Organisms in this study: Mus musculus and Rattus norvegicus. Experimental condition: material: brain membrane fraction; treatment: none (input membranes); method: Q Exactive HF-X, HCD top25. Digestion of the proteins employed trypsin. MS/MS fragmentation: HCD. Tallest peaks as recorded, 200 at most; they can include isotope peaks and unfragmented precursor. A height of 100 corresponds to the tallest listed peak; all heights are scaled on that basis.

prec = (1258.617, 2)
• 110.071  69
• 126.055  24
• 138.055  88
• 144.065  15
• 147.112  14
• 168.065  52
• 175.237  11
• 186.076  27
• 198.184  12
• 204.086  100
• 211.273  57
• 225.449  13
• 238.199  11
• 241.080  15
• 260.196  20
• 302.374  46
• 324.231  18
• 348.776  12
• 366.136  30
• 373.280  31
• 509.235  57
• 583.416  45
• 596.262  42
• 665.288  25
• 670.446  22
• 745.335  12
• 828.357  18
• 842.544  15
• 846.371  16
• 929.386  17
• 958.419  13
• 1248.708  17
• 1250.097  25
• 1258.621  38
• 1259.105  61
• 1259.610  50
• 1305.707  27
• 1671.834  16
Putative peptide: [+42.0106]-TDIHSSYTYTGSMTSATSPIILK
How sure: 99%
Other candidates: n/a
Protein match: Isoform 3 of Catenin alpha-2 (Ctnna2, Q61301-3)
Explained peaks: y1 at 147.112, y2 at 260.196, y3 at 373.280, y5 at 583.416, y6 at 670.446, y8 at 842.544, y13 at 1305.707, b1 at 144.065, b4 at 509.235, b5 at 596.262, b7 at 846.371, b2-H2O at 241.080, b6-H2O at 665.288, b7-H2O at 828.357, b8-H2O at 929.386, prec-NH3²⁺ at 1250.097, prec²⁺ at 1258.621, int(PII) at 324.231, imm(H) at 110.071, prec²⁺ iso1 at 1259.105, prec²⁺ iso2 at 1259.610